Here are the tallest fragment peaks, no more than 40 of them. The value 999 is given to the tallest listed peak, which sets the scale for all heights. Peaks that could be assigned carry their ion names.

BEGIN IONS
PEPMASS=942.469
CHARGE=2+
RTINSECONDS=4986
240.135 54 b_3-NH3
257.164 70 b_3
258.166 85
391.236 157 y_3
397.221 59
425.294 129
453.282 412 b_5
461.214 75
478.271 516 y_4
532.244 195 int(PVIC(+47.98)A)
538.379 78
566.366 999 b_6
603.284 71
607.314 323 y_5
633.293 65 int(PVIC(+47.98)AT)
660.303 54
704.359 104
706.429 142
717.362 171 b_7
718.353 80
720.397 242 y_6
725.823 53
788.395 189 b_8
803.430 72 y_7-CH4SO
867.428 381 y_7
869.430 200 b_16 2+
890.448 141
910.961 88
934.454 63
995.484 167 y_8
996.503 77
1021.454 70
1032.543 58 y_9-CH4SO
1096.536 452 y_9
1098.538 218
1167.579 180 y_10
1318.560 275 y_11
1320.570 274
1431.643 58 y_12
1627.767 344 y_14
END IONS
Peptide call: AGKPVIC(+47.98)ATQM(+15.99)LESMIK, probability 0.90
Mods: trioxidation on C7 and oxidation on M11
Bonds covered: 12 of 16
Protein match: Pyruvate kinase PKM (PKM, P14618)
Position in protein: 320-336
Observed mass: 1882.923 Da
Order not fixed by the main ion series: A1-K3, P4-V5, M15-I16

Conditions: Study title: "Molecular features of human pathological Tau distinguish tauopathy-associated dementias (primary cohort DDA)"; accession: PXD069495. The biological material was derived from Homo sapiens. Sample conditions: material: cerebral cortex; clinical group: chronic traumatic encephalopathy; extract: sarkosyl-insoluble fraction. Protease for the digest: trypsin. Data acquired on timsTOF Pro.